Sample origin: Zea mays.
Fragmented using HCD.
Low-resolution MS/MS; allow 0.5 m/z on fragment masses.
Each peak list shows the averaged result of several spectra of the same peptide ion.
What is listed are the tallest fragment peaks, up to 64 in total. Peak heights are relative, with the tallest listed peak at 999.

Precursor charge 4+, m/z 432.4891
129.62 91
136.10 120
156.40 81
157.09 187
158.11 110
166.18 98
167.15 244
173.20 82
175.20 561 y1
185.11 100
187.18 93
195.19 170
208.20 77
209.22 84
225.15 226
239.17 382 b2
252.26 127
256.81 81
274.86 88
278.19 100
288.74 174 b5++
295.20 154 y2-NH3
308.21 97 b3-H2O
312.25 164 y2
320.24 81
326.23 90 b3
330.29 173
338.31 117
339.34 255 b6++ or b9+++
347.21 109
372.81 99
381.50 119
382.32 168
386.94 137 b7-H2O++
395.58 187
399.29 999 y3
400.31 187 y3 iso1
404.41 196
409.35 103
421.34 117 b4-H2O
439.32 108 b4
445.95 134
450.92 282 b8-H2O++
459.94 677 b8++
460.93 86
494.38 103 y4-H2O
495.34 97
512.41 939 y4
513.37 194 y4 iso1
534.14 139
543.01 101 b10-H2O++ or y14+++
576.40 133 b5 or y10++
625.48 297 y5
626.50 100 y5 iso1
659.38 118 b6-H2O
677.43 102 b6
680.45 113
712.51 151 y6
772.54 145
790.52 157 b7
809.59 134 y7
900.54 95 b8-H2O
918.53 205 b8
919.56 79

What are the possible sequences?
THSLHTLQPSILSHR 0.99

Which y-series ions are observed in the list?
y1, y2, y3, y4, y5, y6 and y7.

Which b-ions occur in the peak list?
b2, b3, b4, b5, b6, b7 and b8.

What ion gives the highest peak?
Ion y3 is the peak at m/z 399.29: the last 3 residues (SHR), charge 1+.